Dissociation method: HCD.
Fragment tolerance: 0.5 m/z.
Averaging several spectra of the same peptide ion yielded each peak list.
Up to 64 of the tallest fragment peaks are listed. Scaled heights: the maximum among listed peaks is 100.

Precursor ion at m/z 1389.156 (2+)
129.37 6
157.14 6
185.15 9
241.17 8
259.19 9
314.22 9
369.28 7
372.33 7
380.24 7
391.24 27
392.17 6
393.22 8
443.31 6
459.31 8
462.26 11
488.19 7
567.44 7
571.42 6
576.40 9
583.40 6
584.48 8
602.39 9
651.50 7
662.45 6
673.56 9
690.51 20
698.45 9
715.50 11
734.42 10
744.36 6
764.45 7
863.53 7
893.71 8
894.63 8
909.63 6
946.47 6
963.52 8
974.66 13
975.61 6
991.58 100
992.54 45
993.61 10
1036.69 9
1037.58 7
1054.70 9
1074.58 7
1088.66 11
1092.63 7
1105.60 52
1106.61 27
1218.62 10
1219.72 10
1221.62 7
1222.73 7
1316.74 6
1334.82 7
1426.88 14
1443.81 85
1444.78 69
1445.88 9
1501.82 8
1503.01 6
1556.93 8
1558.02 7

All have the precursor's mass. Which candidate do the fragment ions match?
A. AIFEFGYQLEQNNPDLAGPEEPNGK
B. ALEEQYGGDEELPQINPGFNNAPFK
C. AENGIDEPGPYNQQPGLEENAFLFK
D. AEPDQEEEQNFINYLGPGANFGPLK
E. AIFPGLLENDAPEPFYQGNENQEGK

Answer: B, ALEEQYGGDEELPQINPGFNNAPFK.

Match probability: 99%
Peaks accounted for: 991.58 [y9], 1443.81 [y13], 1444.78 [y13 iso1], 1105.60 [y10], 992.54 [y9 iso1], 1106.61 [y10 iso1], 391.24 [y3], 690.51 [y6], 1088.66 [y10-NH3], 462.26 [y4], 1218.62 [y11], 1219.72 [y11 iso1], 734.42 [b6], 185.15 [b2], 576.40 [y5], 314.22 [b3], 894.63 [y8], 1556.93 [y14], 963.52 [b9], 1558.02 [y14 iso1], 1221.62 [b11], 1092.63 [b10], 1074.58 [b10-H2O], 1222.73 [b11 iso1], 1334.82 [b12], 571.42 [b5], 443.31 [b4], 392.17 [y3 iso1], 946.47 [b9-NH3], 1316.74 [b12-H2O], 157.14 [a2]